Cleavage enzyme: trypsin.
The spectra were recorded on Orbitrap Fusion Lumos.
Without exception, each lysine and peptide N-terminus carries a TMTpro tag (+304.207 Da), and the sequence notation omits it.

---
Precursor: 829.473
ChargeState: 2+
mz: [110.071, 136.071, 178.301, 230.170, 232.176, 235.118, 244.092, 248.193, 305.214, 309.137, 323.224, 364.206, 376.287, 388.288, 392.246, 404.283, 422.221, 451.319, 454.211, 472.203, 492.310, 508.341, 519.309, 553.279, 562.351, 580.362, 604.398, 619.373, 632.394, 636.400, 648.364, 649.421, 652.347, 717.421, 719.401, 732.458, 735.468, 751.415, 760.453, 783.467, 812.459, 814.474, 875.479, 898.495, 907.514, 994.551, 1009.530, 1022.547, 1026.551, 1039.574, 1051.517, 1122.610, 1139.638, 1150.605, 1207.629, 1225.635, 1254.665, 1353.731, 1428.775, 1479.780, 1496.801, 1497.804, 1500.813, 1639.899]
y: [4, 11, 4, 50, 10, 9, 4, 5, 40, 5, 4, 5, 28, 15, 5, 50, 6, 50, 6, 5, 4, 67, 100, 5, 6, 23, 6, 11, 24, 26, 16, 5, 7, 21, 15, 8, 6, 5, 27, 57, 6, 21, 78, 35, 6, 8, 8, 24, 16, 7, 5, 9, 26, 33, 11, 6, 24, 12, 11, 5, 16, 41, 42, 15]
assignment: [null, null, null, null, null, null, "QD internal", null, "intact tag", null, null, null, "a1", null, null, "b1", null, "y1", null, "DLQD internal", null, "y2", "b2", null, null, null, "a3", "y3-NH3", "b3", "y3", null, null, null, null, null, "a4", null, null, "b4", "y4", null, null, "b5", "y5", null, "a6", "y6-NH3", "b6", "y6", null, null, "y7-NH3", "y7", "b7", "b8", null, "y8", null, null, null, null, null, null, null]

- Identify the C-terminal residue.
  K, lysine.

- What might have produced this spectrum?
  VDLQDFQGK (near certain)

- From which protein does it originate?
  Ficolin-1 (Fcn1, O70165), residues 214 to 222 (other genes whose proteins hold it: 1).

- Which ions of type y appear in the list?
  y1, y2, y3, y4, y5, y6, y7 and y8.

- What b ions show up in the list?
  b1, b2, b3, b4, b5, b6, b7 and b8.

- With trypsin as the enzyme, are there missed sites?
  Missed sites: 0.